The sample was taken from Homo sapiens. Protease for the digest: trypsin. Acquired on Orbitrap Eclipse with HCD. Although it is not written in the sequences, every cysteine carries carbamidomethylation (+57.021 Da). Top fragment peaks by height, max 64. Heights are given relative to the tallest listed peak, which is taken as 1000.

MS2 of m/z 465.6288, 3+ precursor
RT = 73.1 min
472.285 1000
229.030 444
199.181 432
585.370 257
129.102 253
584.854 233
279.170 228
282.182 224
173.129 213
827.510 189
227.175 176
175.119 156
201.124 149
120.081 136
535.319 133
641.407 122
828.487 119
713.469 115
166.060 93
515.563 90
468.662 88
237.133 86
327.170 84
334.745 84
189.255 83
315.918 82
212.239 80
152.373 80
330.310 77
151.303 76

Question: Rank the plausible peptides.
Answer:
  LLVELNKIPTVR [99%]

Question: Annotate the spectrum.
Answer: {"y4": 472.29, "a2": 199.18, "y5": 585.37, "y10^2": 584.85, "int. TV-CO": 173.13, "y7": 827.51, "b2": 227.18, "y1": 175.12, "int. TV": 201.12, "y9^2": 535.32, "y11^2": 641.41, "y6": 713.47}

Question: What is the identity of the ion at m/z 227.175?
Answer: m/z 227.175 corresponds to b2, i.e. the first 2 residues (LL), charge 1+.

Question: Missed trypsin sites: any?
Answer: missed=1; after K7.